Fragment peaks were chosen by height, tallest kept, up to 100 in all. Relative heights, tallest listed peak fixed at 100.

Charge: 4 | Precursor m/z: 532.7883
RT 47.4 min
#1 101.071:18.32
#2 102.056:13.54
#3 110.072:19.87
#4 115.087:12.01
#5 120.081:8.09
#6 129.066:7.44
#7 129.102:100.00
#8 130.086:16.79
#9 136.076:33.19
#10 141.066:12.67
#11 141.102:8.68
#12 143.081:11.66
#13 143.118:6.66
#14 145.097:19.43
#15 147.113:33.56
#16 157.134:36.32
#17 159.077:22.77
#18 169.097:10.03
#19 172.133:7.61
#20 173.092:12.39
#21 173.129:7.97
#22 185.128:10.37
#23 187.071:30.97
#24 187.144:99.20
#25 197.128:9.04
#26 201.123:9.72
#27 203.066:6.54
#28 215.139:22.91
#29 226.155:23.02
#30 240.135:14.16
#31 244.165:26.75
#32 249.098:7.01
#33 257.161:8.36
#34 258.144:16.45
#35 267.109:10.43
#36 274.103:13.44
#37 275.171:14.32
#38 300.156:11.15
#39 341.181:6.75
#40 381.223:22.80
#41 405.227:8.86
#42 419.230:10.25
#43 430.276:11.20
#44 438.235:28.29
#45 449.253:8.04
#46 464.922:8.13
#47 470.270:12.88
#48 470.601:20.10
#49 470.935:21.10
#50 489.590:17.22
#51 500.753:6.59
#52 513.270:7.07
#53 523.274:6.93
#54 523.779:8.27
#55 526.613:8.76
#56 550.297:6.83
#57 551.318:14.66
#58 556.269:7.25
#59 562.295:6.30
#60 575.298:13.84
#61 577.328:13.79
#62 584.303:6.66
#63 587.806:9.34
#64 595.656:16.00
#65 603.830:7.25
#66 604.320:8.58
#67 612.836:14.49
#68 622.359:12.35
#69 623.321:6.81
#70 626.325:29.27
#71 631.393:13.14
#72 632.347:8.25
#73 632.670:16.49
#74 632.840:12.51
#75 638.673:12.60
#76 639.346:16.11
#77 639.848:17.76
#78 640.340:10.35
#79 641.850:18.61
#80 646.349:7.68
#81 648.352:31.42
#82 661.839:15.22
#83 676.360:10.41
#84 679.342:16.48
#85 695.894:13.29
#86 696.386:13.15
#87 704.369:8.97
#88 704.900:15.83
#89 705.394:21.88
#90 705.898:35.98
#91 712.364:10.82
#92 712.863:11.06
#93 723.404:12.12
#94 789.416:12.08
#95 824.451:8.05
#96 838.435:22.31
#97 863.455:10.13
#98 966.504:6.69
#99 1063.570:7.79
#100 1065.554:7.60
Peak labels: 147.113 = y1 +K | 275.171 = y2 +Q | 438.235 = y3 +Y | 551.318 = y4 +I | 622.359 = y5 +A | 723.404 = y6 +T | 838.435 = y7 +D | 1063.570 = y9 +PK | 646.349 = y11^2 +VE | 695.894 = y12^2 +V | 824.451 = y14^2 +KE | 595.656 = y15^3 +H | 638.673 = y16^3 +E | 676.360 = y17^3 +L | 215.139 = b2 +TL | 419.230 = b7^2 | 1065.554 = b9 +VE | 789.416 = b14^2 | 526.613 = b14^3 | 129.102 = y1-H2O | 130.086 = y1-NH3 | 257.161 = y2-H2O | 258.144 = y2-NH3 | 705.394 = y6-H2O | 523.779 = y9-NH3^2 | 587.806 = y10-H2O^2 | 197.128 = b2-H2O | 187.144 = a2 | 341.181 = internal-PKD | 513.270 = internal-PKDTA | 101.071 = Imm-Q | 102.056 = Imm-E | 110.072 = Imm-H | 136.076 = Imm-Y
Candidates: {"TLEHKEVVEPKDTAIYQK": "99%"}
Modifications: none
Formula: C95H154N24O31
Monoisotopic mass: 2127.1212 Da
Cleavages seen: 14 of 17
Protein match: Microtubule-associated protein 1A (MAP1A, P78559)
Protein positions: 1373-1390
Taxon: Homo sapiens
Neutral mass: 2127.124 Da

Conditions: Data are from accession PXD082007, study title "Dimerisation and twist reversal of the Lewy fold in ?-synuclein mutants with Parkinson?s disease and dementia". In terms of species, the sample is from Homo sapiens. Sample conditions: material: brain; extract: sarkosyl-insoluble fraction; clinical group: Parkinson's disease; method: label-free LC-MS/MS, Q Exactive Plus. The digesting enzyme was trypsin. Spectra were acquired by HCD fragmentation.